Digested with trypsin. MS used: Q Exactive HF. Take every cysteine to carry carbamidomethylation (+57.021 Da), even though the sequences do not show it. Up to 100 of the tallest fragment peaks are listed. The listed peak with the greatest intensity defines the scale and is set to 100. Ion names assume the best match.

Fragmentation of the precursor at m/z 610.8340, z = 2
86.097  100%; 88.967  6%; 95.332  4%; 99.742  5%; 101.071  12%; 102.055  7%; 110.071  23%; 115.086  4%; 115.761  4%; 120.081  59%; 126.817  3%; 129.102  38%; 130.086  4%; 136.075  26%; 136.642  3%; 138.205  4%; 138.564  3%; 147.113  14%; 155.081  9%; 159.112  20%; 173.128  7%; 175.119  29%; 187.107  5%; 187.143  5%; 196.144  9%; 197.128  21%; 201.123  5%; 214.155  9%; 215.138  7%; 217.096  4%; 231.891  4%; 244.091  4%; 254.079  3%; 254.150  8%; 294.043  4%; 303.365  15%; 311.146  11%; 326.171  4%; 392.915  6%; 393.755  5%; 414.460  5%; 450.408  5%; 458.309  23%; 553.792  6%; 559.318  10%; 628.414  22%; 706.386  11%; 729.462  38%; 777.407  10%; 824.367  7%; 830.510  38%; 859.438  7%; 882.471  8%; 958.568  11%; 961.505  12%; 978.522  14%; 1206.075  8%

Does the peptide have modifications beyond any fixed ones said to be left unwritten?
None.

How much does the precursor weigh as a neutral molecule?
Take the m/z, subtract 1.00728, multiply what remains by 2, and you get 1219.653 Da.

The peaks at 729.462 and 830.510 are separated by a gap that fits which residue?
Gap 101.048: threonine (T), residue mass 101.048.

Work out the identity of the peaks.
  86.097 imm. L/I
  101.071 imm. Q
  120.081 imm. F
  175.119 y1
  244.091 int DQ
  458.309 y4
  628.414 y6
  729.462 y7
  830.510 y8
  958.568 y9

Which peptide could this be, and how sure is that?
FDQTTGLGILR (99%)

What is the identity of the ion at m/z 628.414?
Peak m/z 628.414 -> y6: the last 6 residues (GLGILR), charge 1+.

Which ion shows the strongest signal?
m/z 86.097, ion imm. L/I, the immonium ion of leucine or isoleucine.

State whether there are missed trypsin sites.
No.

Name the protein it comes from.
Tyrosine--tRNA ligase (A0A3Q0KTF4), residues 492 to 502.